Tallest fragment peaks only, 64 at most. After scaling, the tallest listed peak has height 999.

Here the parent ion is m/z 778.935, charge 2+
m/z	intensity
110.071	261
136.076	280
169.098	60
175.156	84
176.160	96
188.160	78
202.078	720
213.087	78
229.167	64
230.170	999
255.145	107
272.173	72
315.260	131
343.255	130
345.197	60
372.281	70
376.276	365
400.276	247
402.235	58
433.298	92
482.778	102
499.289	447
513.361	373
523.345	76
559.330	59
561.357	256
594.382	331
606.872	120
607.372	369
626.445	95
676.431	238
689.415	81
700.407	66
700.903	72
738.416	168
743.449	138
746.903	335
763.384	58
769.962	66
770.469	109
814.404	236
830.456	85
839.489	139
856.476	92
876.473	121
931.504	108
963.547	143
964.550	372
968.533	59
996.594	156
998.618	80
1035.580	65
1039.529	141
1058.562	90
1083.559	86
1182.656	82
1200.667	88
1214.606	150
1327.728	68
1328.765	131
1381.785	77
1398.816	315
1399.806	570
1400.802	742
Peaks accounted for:
272.173  y2 +PR
814.404  y7
1214.606  y11
343.255  b1 +(tmt)-I
743.449  b5
1058.562  b8 +GEE
255.145  y2-17
315.260  a1
230.170  whole tag
Assignment: (tmt)-ITALDGEEINPR
Posterior probability: 30%

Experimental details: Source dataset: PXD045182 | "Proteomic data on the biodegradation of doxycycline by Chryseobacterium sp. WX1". Source organism: Chryseobacterium sp. P567. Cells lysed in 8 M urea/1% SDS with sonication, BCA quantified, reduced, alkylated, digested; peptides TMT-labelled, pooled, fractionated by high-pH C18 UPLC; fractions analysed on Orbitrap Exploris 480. Sample conditions: strain: WX1; material: cells; time: 24 h; medium: doxycycline degradation medium. Proteolytic enzyme: trypsin. How were the spectra acquired? On Orbitrap Exploris 480, using HCD.